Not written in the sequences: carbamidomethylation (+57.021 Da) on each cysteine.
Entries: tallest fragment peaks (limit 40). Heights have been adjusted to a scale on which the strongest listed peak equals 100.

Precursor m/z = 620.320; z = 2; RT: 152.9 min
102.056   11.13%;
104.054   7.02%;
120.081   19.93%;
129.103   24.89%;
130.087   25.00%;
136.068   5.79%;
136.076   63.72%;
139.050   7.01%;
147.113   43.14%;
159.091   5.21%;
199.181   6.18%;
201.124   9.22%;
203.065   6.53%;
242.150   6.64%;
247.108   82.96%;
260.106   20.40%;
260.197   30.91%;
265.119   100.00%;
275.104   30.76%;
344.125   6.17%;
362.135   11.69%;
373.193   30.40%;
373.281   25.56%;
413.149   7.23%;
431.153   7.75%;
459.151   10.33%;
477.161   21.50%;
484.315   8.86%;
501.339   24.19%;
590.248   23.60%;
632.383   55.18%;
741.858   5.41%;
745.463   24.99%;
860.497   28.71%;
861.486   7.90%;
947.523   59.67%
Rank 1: EYSDLMQLLK
Match probability: 99%
Lower-ranked matches: none
Modified residues: none | Chemical formula: C55H90N12O18S | Share of listed intensity explained: 79% | Cleavages seen: 8 of 9 | Protein: Dual 3',5'-cyclic-AMP and -GMP phosphodiesterase 11A (PDE11A, Q9HCR9) | Position in protein: 760-769 | Neutral mass: 1238.625 Da
Peaks accounted for: 102.06: a1; 104.05: immonium M; 129.10: y1-H2O; 130.09: y1-NH3; 136.08: immonium Y; 147.11: y1; 203.07: int(SD); 242.15: int(QL); 260.11: int(MQ); 260.20: y2; 265.12: a2; 275.10: b2-H2O; 362.14: b3-H2O; 373.19: int(LMQ); 373.28: y3; 477.16: b4-H2O; 484.32: y4-NH3; 501.34: y4; 590.25: b5-H2O; 632.38: y5; 745.46: y6; 860.50: y7; 947.52: y8

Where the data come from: Sampled organism(s): Homo sapiens. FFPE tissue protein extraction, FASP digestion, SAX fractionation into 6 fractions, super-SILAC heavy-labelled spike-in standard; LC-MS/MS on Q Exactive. Sample conditions: material: prostate tissue, FFPE radical prostatectomy; extract: whole cell protein extract, FASP digest; method: super-SILAC spike-in, SAX fractionation, Q Exactive. Digestion: trypsin. Fragmentation technique: HCD.